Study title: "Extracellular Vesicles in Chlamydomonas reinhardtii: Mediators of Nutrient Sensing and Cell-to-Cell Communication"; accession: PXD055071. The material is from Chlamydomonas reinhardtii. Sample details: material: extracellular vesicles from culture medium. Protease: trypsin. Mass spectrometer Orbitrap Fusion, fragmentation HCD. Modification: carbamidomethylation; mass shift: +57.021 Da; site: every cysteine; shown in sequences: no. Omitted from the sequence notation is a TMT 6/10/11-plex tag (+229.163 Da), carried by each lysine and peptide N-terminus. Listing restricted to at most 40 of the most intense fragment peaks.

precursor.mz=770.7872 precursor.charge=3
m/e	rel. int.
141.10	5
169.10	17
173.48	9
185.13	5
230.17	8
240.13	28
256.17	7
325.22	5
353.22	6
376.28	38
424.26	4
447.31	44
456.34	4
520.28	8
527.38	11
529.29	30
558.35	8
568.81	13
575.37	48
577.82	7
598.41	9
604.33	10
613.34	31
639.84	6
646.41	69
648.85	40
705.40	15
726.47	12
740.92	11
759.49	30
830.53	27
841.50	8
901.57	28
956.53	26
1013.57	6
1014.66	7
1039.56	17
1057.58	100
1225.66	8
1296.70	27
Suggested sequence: LLAAQDDTPAAIAALAQAK 0.99
Mods: only the fixed ones; Matched intensity: 75%; Bond coverage: 16 of 18; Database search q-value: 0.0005; Measured neutral mass: 2309.340 Da
Peak identities: {"int(PA-CO)": 141.10, "int(PA)": 169.10, "int(LA)": 185.13, "tag ion": 230.17, "int(PAA)": 240.13, "int(LAA)": 256.17, "int(PAAI)": 353.22, "y1": 376.28, "int(PAAIA)": 424.26, "y2": 447.31, "b2": 456.34, "b3": 527.38, "y3-NH3": 558.35, "y3": 575.37, "b4": 598.41, "y4": 646.41, "b5": 726.47, "y5": 759.49, "y6": 830.53, "b6": 841.50, "y7": 901.57, "b7": 956.53, "b8-H2O": 1039.56, "b8": 1057.58, "b10": 1225.66, "b11": 1296.70}